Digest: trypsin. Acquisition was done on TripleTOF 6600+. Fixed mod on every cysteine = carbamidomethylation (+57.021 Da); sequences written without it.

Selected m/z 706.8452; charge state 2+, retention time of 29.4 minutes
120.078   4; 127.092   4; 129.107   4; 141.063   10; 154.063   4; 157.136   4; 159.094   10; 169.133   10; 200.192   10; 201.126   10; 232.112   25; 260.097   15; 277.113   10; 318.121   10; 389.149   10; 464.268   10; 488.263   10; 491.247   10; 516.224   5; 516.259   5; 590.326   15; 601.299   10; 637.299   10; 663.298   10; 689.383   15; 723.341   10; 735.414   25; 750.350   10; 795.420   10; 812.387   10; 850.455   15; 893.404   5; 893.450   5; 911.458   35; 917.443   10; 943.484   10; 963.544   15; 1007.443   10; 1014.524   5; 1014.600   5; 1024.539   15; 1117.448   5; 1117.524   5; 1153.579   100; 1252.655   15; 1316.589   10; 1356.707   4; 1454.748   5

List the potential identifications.
CVELVYEELMK
Conf.: 99%

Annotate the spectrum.
232.112 a(2) | 389.149 b(3) | 601.299 b(5) | 812.387 y(6) | 893.404 b(7) | 893.450 y(7)-H2O | 911.458 y(7) | 1024.539 y(8) | 1117.524 b(9)-H2O | 1153.579 y(9) | 1252.655 y(10)

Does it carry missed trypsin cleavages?
No missed cleavages.